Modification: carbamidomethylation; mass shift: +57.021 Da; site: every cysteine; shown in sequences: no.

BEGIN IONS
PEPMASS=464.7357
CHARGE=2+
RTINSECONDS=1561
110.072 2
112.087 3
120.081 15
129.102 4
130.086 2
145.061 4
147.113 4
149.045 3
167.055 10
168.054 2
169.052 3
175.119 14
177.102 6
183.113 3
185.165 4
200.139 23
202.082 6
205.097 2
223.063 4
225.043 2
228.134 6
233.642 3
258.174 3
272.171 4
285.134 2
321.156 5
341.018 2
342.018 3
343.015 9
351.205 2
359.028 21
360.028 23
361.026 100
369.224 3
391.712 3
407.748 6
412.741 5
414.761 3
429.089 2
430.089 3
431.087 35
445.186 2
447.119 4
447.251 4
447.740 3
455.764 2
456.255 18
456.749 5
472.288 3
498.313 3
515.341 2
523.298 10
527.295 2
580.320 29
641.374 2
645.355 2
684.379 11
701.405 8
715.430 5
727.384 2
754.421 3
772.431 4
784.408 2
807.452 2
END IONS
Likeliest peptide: SGGFGGPPPR (almost certain, 99%)
Modifications: none | Elemental formula: C41H61N13O12 | Bond coverage: 7 of 9 | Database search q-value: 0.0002 | Species: Phaffia rhodozyma | Precursor neutral mass: 927.457 Da
Peak annotations: {"580.320": "y6", "120.081": "imm. F", "175.119": "y1", "523.298": "y5", "202.082": "b3", "145.061": "b2", "272.171": "y2", "369.224": "y3", "112.087": "imm. R-NH3", "784.408": "y8", "445.186": "b6-H2O", "727.384": "y7"}

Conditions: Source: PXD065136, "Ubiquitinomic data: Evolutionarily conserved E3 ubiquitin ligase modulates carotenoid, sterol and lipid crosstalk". The sample was sourced from Phaffia rhodozyma. Recorded for this sample: strain: CBS 6938; genotype: wild type; material: cells; time: 12 h culture; extract: K-ε-GG ubiquitin remnant peptide enrichment. Digestion enzyme: trypsin. Acquisition details: instrument Q Exactive HF-X, fragmentation HCD.